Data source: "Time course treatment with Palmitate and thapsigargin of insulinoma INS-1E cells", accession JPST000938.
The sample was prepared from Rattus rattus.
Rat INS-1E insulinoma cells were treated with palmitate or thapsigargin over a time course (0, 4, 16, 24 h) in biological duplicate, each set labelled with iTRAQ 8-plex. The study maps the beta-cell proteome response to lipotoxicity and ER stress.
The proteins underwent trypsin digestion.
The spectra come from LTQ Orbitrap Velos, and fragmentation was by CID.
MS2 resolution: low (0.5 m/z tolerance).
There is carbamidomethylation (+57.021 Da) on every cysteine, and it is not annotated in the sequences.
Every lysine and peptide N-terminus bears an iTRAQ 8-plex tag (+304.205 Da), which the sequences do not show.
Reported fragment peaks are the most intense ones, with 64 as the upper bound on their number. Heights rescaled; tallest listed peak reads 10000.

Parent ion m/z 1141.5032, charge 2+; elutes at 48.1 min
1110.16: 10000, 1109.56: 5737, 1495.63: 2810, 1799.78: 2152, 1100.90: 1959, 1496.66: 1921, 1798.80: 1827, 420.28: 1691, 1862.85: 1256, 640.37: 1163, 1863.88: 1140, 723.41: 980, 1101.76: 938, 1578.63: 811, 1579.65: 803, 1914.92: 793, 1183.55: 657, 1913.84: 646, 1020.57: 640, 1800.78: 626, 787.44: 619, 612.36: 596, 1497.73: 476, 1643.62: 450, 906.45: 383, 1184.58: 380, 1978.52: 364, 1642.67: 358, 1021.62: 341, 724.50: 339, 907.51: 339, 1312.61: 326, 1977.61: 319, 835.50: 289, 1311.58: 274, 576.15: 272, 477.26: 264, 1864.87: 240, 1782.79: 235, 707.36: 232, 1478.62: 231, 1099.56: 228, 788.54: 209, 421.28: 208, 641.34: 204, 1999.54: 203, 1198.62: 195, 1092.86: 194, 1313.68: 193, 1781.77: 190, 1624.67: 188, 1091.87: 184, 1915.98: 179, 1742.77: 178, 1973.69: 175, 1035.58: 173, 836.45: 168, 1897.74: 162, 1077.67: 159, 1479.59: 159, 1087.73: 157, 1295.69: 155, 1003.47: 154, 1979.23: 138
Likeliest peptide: DGYM[Oxidation]PSQYNAQNW[Dioxidation]EAR (0.85); alternatively something else (0.15)
Chemical formula: C90[13C]7H140N27[15N]O34S
Error: -4.1 ppm
Share of listed intensity explained: 34%
Cleavages seen: 10 of 15
Protein match: Glutathione synthetase (Gss, P46413)
Residues: 268-283
Ions assigned:
420.28 b1
421.28 b1 isotope
477.26 b2
612.36 a3
640.37 b3
641.34 b3 isotope
707.36 y5
787.44 b4
788.54 b4 isotope
835.50 y6
836.45 y6 isotope
906.45 y7
1003.47 y8-NH3
1020.57 y8
1021.62 y8 isotope
1099.56 b7
1183.55 y9
1184.58 y9 isotope
1311.58 y10
1478.62 y12-NH3
1479.59 y12-NH3 isotope
1495.63 y12
1496.66 y12 isotope
1624.67 y13-H2O
1642.67 y13
1643.62 y13 isotope
1862.85 y15
1863.88 y15 isotope